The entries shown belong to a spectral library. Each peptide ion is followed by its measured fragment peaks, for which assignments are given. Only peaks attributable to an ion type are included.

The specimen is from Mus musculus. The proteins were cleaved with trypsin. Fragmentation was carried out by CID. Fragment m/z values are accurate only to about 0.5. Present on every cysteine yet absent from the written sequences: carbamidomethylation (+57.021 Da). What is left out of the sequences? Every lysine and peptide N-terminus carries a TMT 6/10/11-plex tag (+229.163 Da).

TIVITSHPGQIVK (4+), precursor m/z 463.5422
238.30 11 y2^2+
376.22 75 y1
377.13 11 y1 M+1
436.96 14 y10^3+
444.16 8 b2
475.29 24 y2
476.29 3 y2 M+1
543.23 12 b3
544.29 2 b3 M+1
547.88 5 y8^2+
598.43 22 y9^2+
632.43 74 b10^2+
654.97 16 y10^2+
656.37 2 b4
688.96 100 b11^2+
Certainty: 99%